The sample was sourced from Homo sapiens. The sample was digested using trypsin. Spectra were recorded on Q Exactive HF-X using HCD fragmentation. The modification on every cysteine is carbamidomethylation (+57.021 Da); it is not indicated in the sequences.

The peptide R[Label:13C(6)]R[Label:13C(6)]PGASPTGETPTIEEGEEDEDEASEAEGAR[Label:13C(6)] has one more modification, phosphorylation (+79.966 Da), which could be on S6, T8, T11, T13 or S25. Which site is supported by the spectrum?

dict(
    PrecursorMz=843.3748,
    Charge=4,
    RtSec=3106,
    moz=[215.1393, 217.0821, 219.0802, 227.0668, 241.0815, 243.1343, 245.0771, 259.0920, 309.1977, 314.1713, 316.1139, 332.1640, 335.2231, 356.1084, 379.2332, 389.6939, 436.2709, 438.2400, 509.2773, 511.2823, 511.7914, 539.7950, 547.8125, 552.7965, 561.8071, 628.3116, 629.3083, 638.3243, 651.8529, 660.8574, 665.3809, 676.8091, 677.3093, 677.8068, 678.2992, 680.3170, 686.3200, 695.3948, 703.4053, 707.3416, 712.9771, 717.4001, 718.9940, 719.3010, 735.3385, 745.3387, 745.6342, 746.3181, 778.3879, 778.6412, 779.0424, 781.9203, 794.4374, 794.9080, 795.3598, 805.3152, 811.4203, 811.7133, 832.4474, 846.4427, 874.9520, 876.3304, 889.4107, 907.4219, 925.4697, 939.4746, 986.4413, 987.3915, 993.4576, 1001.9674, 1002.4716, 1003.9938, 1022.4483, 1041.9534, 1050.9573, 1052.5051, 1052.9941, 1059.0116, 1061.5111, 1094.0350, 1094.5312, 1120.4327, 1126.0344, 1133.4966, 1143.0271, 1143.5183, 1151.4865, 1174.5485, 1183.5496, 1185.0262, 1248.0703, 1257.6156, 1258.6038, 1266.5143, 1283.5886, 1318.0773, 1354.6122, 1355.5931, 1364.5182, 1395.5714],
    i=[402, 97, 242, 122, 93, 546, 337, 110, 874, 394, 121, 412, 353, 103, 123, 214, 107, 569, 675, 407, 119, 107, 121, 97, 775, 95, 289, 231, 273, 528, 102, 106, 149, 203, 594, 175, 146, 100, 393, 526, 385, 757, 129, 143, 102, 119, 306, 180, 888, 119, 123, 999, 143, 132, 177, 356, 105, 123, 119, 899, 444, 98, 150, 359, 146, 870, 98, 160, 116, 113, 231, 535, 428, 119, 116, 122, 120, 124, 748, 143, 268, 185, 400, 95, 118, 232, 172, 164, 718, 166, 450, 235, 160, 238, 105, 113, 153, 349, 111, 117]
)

Modification at S25 explains b15(2+) at 781.9203, b16(2+) at 846.4427 and b18(2+) at 939.4746; modification at T13 does not. Agreement with b15(2+) at 781.9203, b16(2+) at 846.4427 and b18(2+) at 939.4746 is found for S25 but not for T11. Modification at S25 explains b15(2+) at 781.9203, b16(2+) at 846.4427 and b18(2+) at 939.4746; modification at T8 does not. Localized to S25: R[Label:13C(6)]R[Label:13C(6)]PGASPTGETPTIEEGEEDEDEAS[Phospho]EAEGAR[Label:13C(6)].

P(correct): 99%
Ion assignments:
m/z 781.9203: b15(2+)
m/z 846.4427: b16(2+)
m/z 778.3879: y8-H3PO4
m/z 309.1977: y3
m/z 939.4746: b18(2+)
m/z 561.8071: b11(2+)
m/z 717.4001: b14(2+)
m/z 1061.5111: b20(2+)
m/z 1183.5496: b22(2+)
m/z 509.2773: y5
m/z 438.2400: y4
m/z 243.1343: int IE
m/z 1003.9938: b19(2+)
m/z 660.8574: b13(2+)
m/z 707.3416: y7-H3PO4
m/z 1248.0703: b23(2+)
m/z 874.9520: b17(2+)
m/z 1022.4483: y10-H3PO4
m/z 511.2823: b10(2+)
m/z 215.1393: int TI
m/z 1126.0344: b21(2+)
m/z 907.4219: y9-H3PO4
m/z 805.3152: y7
m/z 245.0771: int ED
m/z 651.8529: b13-H2O(2+)
m/z 1266.5143: y12-H3PO4
m/z 638.3243: y6
m/z 389.6939: y8-H3PO4(2+)
m/z 1120.4327: y10
m/z 1151.4865: y11-H3PO4
m/z 1174.5485: b22-H2O(2+)
m/z 987.3915: y9-H2O
m/z 1052.5051: b20-H2O(2+)
m/z 227.0668: int ED-H2O
m/z 316.1139: int EEG
m/z 1052.9941: b20-NH3(2+)
m/z 1395.5714: y13-H3PO4
m/z 259.0920: int EE
m/z 1283.5886: b24(2+)
m/z 217.0821: int ED-CO
m/z 552.7965: b11-H2O(2+)
m/z 241.0815: int EE-H2O